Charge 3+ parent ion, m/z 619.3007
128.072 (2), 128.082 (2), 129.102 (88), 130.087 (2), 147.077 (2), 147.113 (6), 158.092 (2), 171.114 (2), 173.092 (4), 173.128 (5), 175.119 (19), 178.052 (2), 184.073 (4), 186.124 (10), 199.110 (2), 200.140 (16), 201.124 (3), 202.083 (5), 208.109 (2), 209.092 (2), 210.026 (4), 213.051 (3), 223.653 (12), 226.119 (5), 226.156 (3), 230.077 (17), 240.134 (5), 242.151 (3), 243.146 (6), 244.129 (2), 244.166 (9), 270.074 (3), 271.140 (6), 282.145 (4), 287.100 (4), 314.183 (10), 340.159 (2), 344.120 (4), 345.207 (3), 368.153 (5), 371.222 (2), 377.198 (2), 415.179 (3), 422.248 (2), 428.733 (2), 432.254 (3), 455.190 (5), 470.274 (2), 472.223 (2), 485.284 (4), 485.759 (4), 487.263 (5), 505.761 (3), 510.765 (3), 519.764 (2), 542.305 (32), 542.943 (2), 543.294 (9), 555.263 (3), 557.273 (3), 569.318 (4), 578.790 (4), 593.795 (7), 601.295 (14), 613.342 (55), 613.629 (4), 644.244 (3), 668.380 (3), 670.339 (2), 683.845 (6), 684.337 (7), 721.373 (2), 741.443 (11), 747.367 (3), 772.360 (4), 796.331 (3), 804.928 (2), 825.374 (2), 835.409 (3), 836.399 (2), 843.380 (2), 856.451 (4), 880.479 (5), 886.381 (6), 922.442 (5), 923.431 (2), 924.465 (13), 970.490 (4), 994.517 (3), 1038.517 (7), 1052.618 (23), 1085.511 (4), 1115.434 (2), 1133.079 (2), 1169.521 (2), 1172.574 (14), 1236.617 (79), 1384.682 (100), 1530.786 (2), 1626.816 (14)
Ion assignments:
* 175.119 = y1 +R
* 485.284 = y4 +PNV
* 243.146 = y4^2
* 542.305 = y5 +G
* 613.342 = y6 +A
* 741.443 = y7 +K
* 371.222 = y7^2
* 856.451 = y8 +D
* 428.733 = y8^2
* 970.490 = y9 +N
* 485.759 = y9^2
* 593.795 = y11^2 +TD
* 1384.682 = y13 +PT
* 1626.816 = y16 +GGK
* 542.943 = y16^3
* 230.077 = b2 +ND
* 287.100 = b3 +G
* 344.120 = b4 +G
* 472.223 = b5 +K
* 886.381 = b9
* 158.092 = y1-NH3
* 683.845 = y13-H2O^2
* 684.337 = y13-NH3^2
* 213.051 = b2-NH3
* 270.074 = b3-NH3
* 455.190 = b5-NH3
* 202.083 = a2
* 613.629 = precursor-NH3^3
* 186.124 = int. GK
* 200.140 = int. KA
* 226.119 = int. AGP
* 226.156 = int. KP
* 244.129 = int. DK
* 340.159 = int. AGPN
* 415.179 = int. PTTD
Best hit: NDGGKPTTDNDKAGPNVR
Assignment confidence: 99%
Runners-up: none close
Modified residues: none; Elemental formula: C74H122N26O30; Theoretical neutral mass: 1854.8820 Da; Intensity explained: 46%; Cleavages seen: 12 of 17; Precursor neutral mass: 1854.880 Da

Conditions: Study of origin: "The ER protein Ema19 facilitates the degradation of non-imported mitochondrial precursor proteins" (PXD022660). Organisms in this study: Chlamydomonas reinhardtii and Saccharomyces cerevisiae. Sample details: material: cell lysate; medium: full medium with 2% glucose; extract: GFP-Trap co-immunoprecipitation, on-bead tryptic digest. The proteins were cleaved with trypsin. Acquired on Q Exactive HF. Processing: isotope clusters collapsed and converted to charge 1; other peaks left as measured.